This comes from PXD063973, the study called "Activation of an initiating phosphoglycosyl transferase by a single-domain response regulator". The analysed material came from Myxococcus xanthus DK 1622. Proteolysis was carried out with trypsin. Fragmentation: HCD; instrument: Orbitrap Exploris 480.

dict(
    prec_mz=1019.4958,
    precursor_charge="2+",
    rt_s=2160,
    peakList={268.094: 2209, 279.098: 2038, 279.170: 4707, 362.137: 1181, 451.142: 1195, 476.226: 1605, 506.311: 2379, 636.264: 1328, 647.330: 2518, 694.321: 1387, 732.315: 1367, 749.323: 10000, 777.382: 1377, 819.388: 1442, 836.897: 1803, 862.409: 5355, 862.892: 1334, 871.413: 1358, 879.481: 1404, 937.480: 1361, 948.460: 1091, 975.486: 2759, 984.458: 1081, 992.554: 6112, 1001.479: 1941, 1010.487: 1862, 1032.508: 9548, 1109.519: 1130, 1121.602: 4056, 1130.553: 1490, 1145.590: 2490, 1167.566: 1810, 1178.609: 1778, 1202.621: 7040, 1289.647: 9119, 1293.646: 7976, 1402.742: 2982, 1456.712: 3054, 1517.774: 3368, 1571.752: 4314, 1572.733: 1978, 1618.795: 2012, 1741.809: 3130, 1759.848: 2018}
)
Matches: {"FSANTDLSGLGLIGSEWDR": "secure, 99%"}
Modified residues: none | Bond coverage: 11 of 18 | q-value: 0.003 | Species: Myxococcus xanthus | Order not fixed by the main ion series: F1-N4, G14-E16, W17-R19
What each peak is: y3 at 476.226, y6 at 749.323, y7 at 862.409, y8 at 975.486, y9 at 1032.508, y10 at 1145.590, y11 at 1202.621, y12 at 1289.647, y13 at 1402.742, y14 at 1517.774, y15 at 1618.795, b6 at 636.264, b7-NH3 at 732.315, prec-H2O^2+ at 1010.487